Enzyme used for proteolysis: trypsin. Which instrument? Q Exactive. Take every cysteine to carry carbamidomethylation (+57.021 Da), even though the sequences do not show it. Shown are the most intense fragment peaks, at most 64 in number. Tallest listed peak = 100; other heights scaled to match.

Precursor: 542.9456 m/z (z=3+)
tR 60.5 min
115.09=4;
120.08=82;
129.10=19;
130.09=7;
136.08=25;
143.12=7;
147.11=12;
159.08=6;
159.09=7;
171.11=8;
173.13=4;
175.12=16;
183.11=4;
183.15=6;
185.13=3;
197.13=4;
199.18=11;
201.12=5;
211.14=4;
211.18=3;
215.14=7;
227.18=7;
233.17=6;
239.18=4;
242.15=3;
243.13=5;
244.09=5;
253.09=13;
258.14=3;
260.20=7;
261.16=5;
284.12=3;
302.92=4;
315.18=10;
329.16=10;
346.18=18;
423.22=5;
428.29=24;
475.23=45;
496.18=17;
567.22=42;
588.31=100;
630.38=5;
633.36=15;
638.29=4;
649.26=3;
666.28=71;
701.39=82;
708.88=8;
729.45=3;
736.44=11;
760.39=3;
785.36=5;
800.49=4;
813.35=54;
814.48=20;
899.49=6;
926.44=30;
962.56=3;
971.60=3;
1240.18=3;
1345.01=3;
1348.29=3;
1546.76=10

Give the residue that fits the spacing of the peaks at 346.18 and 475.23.
The residue matching the gap of 129.05 is glutamate (E), residue mass 129.04.

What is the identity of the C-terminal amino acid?
R = arginine.

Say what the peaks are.
175.12	y1
346.18	y3
475.23	y4
588.31	y5
701.39	y6
814.48	y7
253.09	b2
496.18	b4
567.22	b5
666.28	b6
813.35	b7
926.44	b8
329.16	y3-NH3
649.26	b6-NH3
638.29	a6
785.36	a7
143.12	internal AV-CO
171.11	internal AV
199.18	internal LI-CO
215.14	internal LE-CO
227.18	internal LI
233.17	internal FL-CO
243.13	internal LE
244.09	internal NE
261.16	internal FL
120.08	Imm-F

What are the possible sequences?
- DHNEAVFLILENGR (confidence 99%)

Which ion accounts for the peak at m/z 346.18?
m/z 346.18 is labelled y3, which refers to the last 3 residues (NGR), charge 1+.

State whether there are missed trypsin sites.
No.